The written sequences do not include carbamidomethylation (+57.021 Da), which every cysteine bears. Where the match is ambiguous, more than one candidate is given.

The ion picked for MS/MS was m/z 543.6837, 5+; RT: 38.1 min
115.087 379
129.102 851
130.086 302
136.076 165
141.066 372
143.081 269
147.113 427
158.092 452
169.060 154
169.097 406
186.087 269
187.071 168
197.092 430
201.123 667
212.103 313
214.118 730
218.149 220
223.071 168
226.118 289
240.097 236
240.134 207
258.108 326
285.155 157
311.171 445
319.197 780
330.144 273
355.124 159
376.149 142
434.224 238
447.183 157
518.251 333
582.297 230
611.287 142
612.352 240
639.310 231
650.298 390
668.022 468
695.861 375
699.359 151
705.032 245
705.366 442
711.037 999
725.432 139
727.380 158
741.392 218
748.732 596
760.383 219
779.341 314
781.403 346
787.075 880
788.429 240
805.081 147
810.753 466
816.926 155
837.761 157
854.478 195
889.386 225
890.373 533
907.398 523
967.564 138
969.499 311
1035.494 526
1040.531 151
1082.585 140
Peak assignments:
115.09 → int. AA-CO
129.10 → y1-H2O+
130.09 → y1-NH3+
143.08 → int. AA
147.11 → y1+
158.09 → int. NA-CO
186.09 → int. NA
187.07 → int. AD
197.09 → b2-NH3+
201.12 → y2-NH3+
214.12 → b2+
218.15 → y2+
240.10 → int. QE-H2O
258.11 → int. QE
285.16 → b3+
319.20 → y3+
434.22 → y4+
518.25 → y9++
582.30 → y10++
650.30 → y6+
668.02 → y17+++
695.86 → y12++
711.04 → y18+++
748.73 → y19+++
760.38 → y13++
779.34 → y7+
787.08 → y20+++
810.75 → y21+++
816.93 → y14++
889.39 → y8-H2O+
890.37 → y8-NH3+
907.40 → y8+
1035.49 → y9+
Plausible peptides:
1) VNAADIENRVLELNKKQESEDTAK (confidence 0.99)
Modifications: none
Molecular formula: C113H192N34O43
Calculated mass: 2713.3883 Da
Intensity explained: 67%
Bond coverage: 18 of 23

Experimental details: This sample is of Homo sapiens origin. Proteolytic enzyme: trypsin. Peptide fragmentation: HCD.